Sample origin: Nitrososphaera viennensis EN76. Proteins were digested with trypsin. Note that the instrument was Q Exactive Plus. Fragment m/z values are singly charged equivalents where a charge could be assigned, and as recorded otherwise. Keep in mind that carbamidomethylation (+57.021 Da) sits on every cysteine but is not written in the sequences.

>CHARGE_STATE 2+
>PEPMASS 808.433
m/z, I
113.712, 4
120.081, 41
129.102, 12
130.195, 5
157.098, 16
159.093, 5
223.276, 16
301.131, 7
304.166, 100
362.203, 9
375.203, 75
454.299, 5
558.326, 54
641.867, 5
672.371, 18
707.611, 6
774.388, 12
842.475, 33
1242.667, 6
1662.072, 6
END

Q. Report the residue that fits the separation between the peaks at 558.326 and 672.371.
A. For a gap of 114.045, the match is asparagine (N), with residue mass 114.043.

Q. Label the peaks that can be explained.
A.
362.203  y3 +TNK
558.326  y5 +PV
672.371  y6 +N
842.475  y8 +AV
157.098  b1 +[+43.0058]-L
304.166  b2 +F
375.203  b3 +A
774.388  b6 +WNV
129.102  a1
301.131  int. WN
120.081  imm F
159.093  imm W

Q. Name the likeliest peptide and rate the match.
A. [+43.0058]-LFAWNVAVNPVTNK (90%)

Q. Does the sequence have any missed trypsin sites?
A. Zero.

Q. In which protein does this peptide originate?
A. 40-residue YVTN family beta-propeller repeat protein (NVIE_012200, A0A060HIV7), residues 328 to 341.

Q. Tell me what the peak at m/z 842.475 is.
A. The ion y8 accounts for m/z 842.475: the last 8 residues (AVNPVTNK), charge 1+.